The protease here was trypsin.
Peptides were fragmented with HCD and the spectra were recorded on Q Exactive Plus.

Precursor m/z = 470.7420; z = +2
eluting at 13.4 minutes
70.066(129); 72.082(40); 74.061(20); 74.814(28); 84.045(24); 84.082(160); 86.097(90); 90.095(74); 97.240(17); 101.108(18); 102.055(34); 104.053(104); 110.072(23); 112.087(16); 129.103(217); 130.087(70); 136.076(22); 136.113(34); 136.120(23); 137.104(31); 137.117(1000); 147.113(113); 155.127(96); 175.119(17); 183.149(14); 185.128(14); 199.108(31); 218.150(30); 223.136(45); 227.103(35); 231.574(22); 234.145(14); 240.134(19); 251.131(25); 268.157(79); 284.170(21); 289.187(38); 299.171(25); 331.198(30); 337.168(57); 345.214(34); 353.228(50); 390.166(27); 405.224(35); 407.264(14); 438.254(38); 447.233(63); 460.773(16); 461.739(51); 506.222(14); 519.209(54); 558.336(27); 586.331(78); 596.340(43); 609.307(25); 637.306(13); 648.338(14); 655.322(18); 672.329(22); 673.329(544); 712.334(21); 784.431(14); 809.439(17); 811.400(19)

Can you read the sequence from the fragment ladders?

The precursor at m/z 470.7420, charge 2+, has a neutral mass of 939.469 Da.

For the y series, read from the C-terminus and start from water plus a proton (19.018):
y1 155.127: +136.109 = K(+8.01)
y2 284.170: +129.043 = E
y3 447.233: +163.063 = Y
y5 673.329: +226.096 = a mass that would fit E + P
y6 809.439: +136.110 = K(+8.01)
The gap from the last y ion to the whole peptide (MH+) is 131.04, which corresponds to M

These singly charged ions give only part of the sequence: MK(+8)[226.096]YEK(+8).

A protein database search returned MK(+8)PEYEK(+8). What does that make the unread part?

- PE: calculated 226.095, observed 226.096
The whole peptide comes to 939.471 Da, against 939.469 measured.

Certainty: high
Annotated peaks: y1 (155.127) | y2 (284.170) | y3 (447.233) | y5 (673.329) | y5++ (337.168) | y6 (809.439) | y6++ (405.224) | b2 (268.157) | y1-H2O (137.117) | y5-H2O (655.322) | b2-NH3 (251.131) | precursor-H2O++ (461.739) | int. PEY (390.166) | int. PEYE (519.209) | imm P (70.066) | imm E-H2O (84.045) | imm E (102.055) | imm M (104.053) | imm Y (136.076)